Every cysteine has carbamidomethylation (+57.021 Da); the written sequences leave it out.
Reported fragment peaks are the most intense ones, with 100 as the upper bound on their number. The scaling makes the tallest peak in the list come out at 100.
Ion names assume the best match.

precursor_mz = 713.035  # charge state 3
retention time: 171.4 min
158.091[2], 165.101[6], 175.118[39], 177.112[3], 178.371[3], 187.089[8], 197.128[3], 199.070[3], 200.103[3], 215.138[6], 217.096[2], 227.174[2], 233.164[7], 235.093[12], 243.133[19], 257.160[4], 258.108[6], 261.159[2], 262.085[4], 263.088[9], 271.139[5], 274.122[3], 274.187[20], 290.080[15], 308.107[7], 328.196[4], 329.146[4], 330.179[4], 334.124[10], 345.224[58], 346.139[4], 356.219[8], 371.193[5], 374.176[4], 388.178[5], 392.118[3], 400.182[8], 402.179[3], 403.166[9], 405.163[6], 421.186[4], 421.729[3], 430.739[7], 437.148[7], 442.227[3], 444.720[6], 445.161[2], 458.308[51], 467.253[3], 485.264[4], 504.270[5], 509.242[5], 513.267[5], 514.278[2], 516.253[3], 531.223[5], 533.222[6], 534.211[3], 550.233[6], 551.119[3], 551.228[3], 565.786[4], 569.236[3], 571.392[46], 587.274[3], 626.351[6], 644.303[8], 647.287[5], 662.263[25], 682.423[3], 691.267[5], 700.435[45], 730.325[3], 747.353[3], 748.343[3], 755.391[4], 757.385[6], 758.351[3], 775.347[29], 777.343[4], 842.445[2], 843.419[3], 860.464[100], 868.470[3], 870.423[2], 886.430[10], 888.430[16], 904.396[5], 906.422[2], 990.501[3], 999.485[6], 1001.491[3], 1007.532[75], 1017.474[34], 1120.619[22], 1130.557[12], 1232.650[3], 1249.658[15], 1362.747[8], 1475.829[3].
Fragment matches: 158.09 is y1-NH3 | 175.12 is y1 | 200.10 is internal-AQ | 215.14 is internal-EI-CO | 227.17 is internal-IL | 233.16 is internal-LF-CO | 235.09 is a2 | 243.13 is internal-EI | 257.16 is y2-NH3 | 258.11 is internal-QE | 261.16 is internal-LF | 262.09 is internal-CE-CO | 263.09 is b2 | 271.14 is internal-AAQ | 274.12 is internal-MAA | 274.19 is y2 | 290.08 is internal-CE | 308.11 is internal-FC | 328.20 is y3-NH3 | 329.15 is internal-AQE | 334.12 is b3 | 345.22 is y3 | 356.22 is internal-EIL | 371.19 is internal-QEI | 400.18 is internal-AAQE | 402.18 is internal-MAAQ | 403.17 is internal-CEL | 405.16 is b4 | 421.19 is internal-LFC | 421.73 is y7-H2O++ | 430.74 is y7++ | 437.15 is internal-FCE | 442.23 is internal-AQEI | 458.31 is y4 | 504.27 is y8++ | 533.22 is b5 | 550.23 is internal-ELFC | 571.39 is y5 | 662.26 is b6 | 682.42 is y6-H2O | 700.44 is y6 | 747.35 is a7 | 775.35 is b7 | 860.46 is y7 | 870.42 is b8-H2O | 888.43 is b8 | 990.50 is y8-NH3 | 1007.53 is y8 | 1017.47 is b9 | 1120.62 is y9 | 1130.56 is b10 | 1249.66 is y10 | 1362.75 is y11 | 1475.83 is y12
Candidate: MMAAQEILELFCELIAVR
Match confidence: almost certain, 99%
Other candidates: nothing close
PTMs: only the fixed ones; Calculated monoisotopic mass: 2136.0781 Da; Matched intensity: 81%; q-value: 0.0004; Observed mass: 2136.083 Da

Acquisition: Material from Arabidopsis thaliana was analysed. Digestion protease: trypsin.